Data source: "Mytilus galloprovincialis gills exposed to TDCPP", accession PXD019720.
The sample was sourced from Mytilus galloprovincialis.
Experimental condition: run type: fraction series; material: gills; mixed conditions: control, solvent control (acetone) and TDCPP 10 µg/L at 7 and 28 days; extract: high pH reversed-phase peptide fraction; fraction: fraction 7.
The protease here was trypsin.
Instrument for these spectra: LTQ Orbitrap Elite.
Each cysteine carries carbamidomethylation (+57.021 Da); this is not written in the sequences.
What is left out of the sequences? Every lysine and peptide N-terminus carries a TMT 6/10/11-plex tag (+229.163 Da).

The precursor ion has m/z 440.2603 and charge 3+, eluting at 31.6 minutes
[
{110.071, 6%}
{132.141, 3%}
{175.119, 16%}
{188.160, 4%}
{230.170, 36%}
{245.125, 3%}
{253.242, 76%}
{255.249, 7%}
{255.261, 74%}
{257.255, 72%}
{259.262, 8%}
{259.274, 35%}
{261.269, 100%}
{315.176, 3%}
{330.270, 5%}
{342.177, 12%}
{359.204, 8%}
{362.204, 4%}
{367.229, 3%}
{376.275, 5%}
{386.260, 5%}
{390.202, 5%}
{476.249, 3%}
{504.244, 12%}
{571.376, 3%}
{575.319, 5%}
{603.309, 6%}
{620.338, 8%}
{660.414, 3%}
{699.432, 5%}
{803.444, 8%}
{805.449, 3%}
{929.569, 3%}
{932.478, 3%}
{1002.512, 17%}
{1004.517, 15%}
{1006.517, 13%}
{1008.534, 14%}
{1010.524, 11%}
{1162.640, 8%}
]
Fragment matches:
  175.119 y1+
  230.170 whole tag
  245.125 y2-NH3+
  342.177 y3-NH3+
  359.204 y3+
  362.204 a1+
  390.202 b1+
  476.249 a2+
  504.244 b2+
  575.319 a3+
  603.309 b3+
  699.432 y4-NH3+
  929.569 y6+
Putative IDs:
1) CNVKPSR - 90%
Modified residues: only the fixed ones
Intensity explained: 19%
Bonds covered: 5 of 6